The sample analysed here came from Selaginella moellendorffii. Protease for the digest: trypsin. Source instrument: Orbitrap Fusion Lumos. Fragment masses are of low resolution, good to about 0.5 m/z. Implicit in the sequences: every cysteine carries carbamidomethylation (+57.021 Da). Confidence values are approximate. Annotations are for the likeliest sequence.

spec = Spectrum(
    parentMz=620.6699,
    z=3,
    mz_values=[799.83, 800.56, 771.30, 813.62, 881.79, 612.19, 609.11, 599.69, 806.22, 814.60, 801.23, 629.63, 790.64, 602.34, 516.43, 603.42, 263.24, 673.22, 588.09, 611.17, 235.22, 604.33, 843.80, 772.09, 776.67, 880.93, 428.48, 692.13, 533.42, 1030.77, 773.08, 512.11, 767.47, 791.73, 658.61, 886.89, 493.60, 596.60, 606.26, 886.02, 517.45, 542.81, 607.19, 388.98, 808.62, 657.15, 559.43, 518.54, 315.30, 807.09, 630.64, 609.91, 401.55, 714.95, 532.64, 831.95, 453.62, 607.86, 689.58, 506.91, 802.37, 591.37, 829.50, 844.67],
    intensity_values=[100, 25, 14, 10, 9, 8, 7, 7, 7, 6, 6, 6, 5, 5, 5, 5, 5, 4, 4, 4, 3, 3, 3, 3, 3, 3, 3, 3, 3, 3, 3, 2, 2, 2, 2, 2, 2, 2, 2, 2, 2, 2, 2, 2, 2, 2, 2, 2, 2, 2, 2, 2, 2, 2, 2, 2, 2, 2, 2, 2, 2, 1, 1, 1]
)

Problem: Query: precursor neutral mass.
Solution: (m/z − 1.00728) × 3 = 1858.988 Da.

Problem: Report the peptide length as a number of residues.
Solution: 16 residues.

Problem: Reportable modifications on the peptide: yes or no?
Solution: Yes. Present: oxidation on M11.

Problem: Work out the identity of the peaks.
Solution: a2 = 235.22 | b2 = 263.24 | y4 = 516.43 | y4 isotope = 517.45 | y5 = 629.63 | y5 isotope = 630.64 | b6 = 658.61 | b12^2 = 673.22 | y13^2 = 771.30 | y6 = 776.67 | y14^2 = 799.83 | b15^2 = 843.80

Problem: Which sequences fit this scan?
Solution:
1) VYGPLKPEAEM[Oxidation]IDLIR [firm]